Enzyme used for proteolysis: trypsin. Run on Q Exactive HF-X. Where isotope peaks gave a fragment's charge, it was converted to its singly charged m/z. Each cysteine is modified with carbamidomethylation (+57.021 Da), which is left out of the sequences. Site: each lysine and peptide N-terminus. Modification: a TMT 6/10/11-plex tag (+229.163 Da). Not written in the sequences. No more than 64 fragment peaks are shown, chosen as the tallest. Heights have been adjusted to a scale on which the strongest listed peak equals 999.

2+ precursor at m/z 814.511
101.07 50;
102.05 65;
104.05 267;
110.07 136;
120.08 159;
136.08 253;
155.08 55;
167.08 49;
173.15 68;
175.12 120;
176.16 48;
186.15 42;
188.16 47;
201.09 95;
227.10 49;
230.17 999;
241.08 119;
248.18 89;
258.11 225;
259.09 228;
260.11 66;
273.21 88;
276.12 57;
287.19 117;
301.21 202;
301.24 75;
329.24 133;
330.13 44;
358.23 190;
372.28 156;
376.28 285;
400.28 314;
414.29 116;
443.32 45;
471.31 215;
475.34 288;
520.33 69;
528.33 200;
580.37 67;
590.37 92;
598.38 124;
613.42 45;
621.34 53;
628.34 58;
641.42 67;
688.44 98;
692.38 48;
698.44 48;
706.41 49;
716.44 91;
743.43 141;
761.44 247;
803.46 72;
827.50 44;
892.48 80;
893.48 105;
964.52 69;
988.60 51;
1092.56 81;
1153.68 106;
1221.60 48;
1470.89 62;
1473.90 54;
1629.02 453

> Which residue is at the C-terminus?
Lysine, symbol K.

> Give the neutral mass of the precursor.
It is 1627.007 Da, since (m/z − 1.00728) × 2 gives that value.

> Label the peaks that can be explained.
376.28 [y1+], 475.34 [y2+], 590.37 [y3+], 301.21 [b1+], 414.29 [b2+], 528.33 [b3+], 641.42 [b4+], 698.44 [b5+], 1153.68 [b9+], 273.21 [a1+], 613.42 [a4+], 101.07 [Q immonium], 230.17 [intact tag]

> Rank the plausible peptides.
AINIGQLVDVK
Confidence: very strong

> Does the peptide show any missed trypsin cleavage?
There are none.

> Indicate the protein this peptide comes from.
Protein RRP5 homolog (PDCD11, Q14690), residues 632 to 642.

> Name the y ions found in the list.
y1, y2 and y3.

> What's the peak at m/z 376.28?
At m/z 376.28 the ion is y1+, which denotes the last residue (K), charge 1+.